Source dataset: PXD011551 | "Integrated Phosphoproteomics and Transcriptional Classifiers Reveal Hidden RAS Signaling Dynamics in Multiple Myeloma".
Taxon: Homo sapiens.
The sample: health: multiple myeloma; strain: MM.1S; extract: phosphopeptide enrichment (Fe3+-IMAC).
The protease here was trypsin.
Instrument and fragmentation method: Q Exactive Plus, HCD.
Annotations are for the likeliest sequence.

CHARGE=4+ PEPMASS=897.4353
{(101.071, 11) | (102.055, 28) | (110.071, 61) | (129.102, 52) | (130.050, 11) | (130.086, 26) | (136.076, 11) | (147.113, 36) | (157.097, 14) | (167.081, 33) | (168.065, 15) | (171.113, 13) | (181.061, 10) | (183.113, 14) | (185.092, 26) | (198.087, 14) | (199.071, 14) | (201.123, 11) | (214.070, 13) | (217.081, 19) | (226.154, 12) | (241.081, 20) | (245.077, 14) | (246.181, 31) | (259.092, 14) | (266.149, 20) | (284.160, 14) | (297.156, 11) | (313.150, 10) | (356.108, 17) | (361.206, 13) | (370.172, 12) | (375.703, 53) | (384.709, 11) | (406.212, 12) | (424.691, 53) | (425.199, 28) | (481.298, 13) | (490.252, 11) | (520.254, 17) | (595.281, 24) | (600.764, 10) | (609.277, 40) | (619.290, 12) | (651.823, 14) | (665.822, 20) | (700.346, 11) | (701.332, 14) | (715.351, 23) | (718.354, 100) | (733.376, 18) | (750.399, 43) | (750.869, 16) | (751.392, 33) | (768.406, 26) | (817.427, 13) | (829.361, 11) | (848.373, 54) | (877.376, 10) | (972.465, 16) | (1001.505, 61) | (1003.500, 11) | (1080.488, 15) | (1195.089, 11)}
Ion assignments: y1 = 147.113 | y4 = 406.212 | y5 = 520.254 | y7 = 718.354 | y8 = 817.427 | y10 = 1001.505 | b7 = 848.373 | b7 2+ = 424.691 | y1-H2O = 129.102 | y1-NH3 = 130.086 | y2-NH3 = 201.123 | y7-H2O = 700.346 | y7-NH3 = 701.332 | b4-H3PO4 = 481.298 | b7-H3PO4 = 750.399 | b7-H3PO4 2+ = 375.703 | b15-H2O 2+ = 829.361 | b23-H3PO4 2+ = 1195.089 | int SP-CO = 157.097 | int SP-H2O = 167.081 | int SP = 185.092 | int SE-H2O = 199.071 | int SE = 217.081 | int PK = 226.154 | int VPS-H2O = 266.149 | int VPS = 284.160 | int PAQ = 297.156 | int PTN = 313.150 | int PTNG = 370.172 | imm Q = 101.071 | imm E = 102.055
Putative peptide: RRVS[Phospho]GPDPKPGSNC[Carbamidomethyl]SPAQSVLSEVPSVPTNGMAK - probable
Molecular formula: C146H245N46O53PS2 | Mass error: +1.4 ppm | Intensity explained: 57% | Backbone bonds with an ion: 7 of 33 | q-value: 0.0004 | From protein: Ubiquitin-like modifier-activating enzyme 1 (UBA1, P22314) | Protein positions: 10-43 | Species: Homo sapiens | Observed mass: 3585.712 Da